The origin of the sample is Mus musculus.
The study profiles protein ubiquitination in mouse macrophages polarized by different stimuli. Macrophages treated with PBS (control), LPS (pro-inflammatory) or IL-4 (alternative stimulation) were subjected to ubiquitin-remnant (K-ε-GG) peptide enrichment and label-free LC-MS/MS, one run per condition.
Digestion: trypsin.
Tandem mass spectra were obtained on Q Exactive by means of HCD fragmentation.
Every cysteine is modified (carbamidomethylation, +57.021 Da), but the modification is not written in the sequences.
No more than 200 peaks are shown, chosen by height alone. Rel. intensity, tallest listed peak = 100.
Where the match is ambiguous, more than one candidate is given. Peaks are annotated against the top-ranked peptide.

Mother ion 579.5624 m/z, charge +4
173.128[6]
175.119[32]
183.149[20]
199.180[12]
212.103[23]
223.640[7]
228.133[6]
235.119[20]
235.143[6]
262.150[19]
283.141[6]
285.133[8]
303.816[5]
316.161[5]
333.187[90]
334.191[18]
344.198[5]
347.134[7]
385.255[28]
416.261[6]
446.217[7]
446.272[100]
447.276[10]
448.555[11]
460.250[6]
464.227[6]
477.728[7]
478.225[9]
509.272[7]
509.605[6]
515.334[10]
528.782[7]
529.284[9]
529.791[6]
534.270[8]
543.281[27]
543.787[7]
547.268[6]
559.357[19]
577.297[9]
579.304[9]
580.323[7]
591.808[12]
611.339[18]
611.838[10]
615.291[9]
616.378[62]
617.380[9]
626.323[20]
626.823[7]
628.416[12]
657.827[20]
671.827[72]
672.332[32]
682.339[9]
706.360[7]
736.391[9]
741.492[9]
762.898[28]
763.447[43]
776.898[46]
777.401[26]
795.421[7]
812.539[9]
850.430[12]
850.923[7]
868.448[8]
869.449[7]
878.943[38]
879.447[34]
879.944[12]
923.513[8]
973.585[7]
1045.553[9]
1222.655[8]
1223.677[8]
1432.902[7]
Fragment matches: 175.119 -> y1, 223.640 -> y4(2+), 262.150 -> y2, 285.133 -> b5(2+), 316.161 -> y3-NH3, 333.187 -> y3, 334.191 -> y3+i, 446.272 -> y4, 447.276 -> y4+i, 559.357 -> y5, 591.808 -> b10(2+), 616.378 -> y6, 617.380 -> y6+i, 671.827 -> b11(2+), 672.332 -> b11(2+)+i, 682.339 -> b6, 763.447 -> y7, 776.898 -> b13(2+), 777.401 -> b13(2+)+i, 795.421 -> b7, 850.430 -> b14(2+), 878.943 -> b15(2+), 879.447 -> b15(2+)+i, 879.944 -> b15(2+)+2i, 973.585 -> y9, 1045.553 -> b9
Peptide matches: {"LGCTHILLHHCPLFGLIASR": 0.99}
Precursor error: +0.6 ppm
Bonds covered: 13 of 19
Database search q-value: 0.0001
Organism: Mus musculus
Precursor neutral mass: 2314.220 Da
Order not shown by the fragments: L1-H5, L8-H9, P12-L13